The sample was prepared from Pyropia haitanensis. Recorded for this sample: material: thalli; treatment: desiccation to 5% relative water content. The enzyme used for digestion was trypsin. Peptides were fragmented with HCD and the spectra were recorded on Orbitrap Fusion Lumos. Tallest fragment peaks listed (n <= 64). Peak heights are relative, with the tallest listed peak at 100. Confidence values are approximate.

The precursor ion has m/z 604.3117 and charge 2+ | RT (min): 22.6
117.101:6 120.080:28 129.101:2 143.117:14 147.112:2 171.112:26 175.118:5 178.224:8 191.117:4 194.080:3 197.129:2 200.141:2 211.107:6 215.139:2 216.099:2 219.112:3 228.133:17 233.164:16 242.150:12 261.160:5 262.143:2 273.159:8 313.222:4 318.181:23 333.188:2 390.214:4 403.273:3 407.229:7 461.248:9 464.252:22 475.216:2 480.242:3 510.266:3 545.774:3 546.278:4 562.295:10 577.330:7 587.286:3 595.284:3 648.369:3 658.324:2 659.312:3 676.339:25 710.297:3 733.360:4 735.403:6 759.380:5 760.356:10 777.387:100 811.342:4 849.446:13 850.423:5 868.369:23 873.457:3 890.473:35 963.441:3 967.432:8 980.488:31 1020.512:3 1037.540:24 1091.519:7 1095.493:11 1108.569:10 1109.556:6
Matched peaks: y1 = 147.112, y3 = 407.229, y4 = 464.252, y5 = 577.330, y6 = 648.369, y7 = 735.403, y8 = 849.446, y9 = 980.488, b2 = 228.133, y1-H2O = 129.101, y10-NH3 = 1091.519, y10-H2O^2 = 545.774, b2-NH3 = 211.107, a2 = 200.141, int. AIG = 242.150, y10-H2O^2 M+1 = 546.278
Best hit: VQMNSAIGPYK
ID confidence: 0.99
Modifications: none
Elemental formula: C53H86N14O16S
Error: +1.8 ppm
Backbone bonds with an ion: 8 of 10
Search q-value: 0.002
Observed mass: 1206.609 Da
Residues the ladder does not order: V1-Q2, P9-Y10